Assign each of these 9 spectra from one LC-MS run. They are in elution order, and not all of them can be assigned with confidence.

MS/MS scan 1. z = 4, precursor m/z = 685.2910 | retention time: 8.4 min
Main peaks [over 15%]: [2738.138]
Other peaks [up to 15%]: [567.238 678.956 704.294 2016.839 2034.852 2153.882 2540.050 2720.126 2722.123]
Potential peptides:
* RGYSDRDGYGRDRDYSDHPSGGSY, tentative
What each peak is: 567.24: y6; 678.96: b17+++; 704.29: y7; 2016.84: b17-H2O; 2034.85: b17; 2153.88: b18-H2O; 2540.05: b23-NH3; 2738.14: parent

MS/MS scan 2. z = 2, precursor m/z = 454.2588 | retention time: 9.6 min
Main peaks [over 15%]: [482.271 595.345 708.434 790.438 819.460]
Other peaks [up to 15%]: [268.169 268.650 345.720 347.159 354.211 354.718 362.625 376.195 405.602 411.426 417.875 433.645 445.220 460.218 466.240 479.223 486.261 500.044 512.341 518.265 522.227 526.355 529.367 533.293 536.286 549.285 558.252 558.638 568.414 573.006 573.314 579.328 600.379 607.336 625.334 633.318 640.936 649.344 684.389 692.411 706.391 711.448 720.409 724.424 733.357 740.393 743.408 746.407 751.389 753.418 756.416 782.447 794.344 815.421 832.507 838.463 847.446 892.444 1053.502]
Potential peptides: unidentified

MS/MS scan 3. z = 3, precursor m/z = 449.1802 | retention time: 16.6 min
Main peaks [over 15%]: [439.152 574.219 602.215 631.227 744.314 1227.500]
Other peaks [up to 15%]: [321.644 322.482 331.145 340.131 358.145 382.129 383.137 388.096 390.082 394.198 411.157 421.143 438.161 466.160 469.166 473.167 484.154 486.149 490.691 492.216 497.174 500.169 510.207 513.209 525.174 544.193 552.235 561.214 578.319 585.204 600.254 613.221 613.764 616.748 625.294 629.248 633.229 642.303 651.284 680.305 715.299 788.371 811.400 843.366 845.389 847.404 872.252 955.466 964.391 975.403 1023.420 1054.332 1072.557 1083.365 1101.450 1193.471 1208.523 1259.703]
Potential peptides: no peptide assigned

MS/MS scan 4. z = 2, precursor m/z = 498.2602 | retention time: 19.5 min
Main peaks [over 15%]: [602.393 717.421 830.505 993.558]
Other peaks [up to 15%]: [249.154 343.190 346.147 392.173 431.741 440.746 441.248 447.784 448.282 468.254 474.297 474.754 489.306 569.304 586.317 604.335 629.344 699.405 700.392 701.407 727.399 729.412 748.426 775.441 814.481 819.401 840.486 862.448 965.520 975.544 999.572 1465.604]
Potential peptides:
* DYLVLLEM, doubtful
* YSRVLGVSD, doubtful
What each peak is (best match): 392.17: b3; 489.31: internal YLVL; 586.32: b5-H2O; 604.34: b5; 699.41: b6-H2O; 717.42: b6; 862.45: y7-H2O

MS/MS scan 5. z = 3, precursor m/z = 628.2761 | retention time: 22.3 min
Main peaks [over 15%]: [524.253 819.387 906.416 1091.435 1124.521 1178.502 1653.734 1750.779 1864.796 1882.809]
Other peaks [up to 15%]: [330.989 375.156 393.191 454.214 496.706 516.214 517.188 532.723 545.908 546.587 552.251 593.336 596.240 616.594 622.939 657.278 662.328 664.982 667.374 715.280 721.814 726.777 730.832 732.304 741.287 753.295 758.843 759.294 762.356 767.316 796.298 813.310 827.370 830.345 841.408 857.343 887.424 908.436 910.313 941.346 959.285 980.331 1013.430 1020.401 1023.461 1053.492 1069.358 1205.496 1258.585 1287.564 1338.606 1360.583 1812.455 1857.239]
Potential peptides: unassigned

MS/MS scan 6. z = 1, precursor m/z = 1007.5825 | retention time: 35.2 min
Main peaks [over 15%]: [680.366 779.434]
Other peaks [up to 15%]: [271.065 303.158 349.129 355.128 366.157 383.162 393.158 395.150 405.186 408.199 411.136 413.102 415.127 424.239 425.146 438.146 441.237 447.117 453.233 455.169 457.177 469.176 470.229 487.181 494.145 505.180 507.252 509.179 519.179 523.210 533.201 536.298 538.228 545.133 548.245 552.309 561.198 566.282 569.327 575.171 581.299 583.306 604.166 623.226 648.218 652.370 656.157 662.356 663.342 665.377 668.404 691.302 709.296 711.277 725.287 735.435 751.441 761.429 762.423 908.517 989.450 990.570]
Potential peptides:
* VPLGGQQVPL, fairly confident
Calculated monoisotopic mass: 1006.5811 Da; Bonds covered: 4 of 9; Protein's organism: Homo sapiens
What each peak is: 552.31: b6; 581.30: internal PLGGQQ; 652.37: a7; 662.36: b7-H2O; 663.34: b7-NH3; 680.37: b7; 751.44: a8; 761.43: b8-H2O; 779.43: b8; 908.52: y9

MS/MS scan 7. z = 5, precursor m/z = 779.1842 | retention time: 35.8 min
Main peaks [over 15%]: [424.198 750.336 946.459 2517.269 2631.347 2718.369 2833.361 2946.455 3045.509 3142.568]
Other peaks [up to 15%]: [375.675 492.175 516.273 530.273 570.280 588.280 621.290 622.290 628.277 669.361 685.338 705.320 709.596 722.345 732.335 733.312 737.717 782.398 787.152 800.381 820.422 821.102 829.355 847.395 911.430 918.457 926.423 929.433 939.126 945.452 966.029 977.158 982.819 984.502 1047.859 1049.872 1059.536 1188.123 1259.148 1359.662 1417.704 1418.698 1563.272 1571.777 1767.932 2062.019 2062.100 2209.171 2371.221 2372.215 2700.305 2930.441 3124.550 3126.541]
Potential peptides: unidentified

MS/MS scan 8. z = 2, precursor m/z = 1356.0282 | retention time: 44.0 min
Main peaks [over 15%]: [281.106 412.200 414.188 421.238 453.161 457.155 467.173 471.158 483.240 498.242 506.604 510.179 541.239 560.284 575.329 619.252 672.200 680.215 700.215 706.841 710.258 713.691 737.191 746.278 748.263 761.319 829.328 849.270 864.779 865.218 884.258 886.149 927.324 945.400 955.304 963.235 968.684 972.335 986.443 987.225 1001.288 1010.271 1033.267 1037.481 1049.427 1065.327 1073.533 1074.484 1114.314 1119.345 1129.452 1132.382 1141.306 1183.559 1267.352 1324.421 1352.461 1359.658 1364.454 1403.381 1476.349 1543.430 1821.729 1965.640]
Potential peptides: no reliable match

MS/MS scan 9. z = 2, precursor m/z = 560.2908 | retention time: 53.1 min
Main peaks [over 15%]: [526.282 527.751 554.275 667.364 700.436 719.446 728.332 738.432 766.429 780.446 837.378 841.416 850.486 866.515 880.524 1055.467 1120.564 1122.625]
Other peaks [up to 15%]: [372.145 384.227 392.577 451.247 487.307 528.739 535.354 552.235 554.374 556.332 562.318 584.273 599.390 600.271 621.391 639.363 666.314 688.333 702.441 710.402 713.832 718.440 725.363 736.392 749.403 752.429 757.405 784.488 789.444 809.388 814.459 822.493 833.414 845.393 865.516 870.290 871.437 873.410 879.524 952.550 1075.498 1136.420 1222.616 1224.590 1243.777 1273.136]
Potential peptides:
* SEHVFQILF, leaning
What each peak is: 600.27: b5; 667.36: y5; 728.33: b6; 749.40: y6-NH3; 766.43: y6; 841.42: b7

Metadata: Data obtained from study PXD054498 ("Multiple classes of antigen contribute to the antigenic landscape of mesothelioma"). The material is from Homo sapiens. The sample: material: pleural effusion cells; clinical group: epithelioid malignant pleural mesothelioma; extract: HLA class I peptides (W6/32 immunoprecipitation). These are peptides measured without any protease digest. The mass spectrometer was Bruker Daltonics timsTOF series.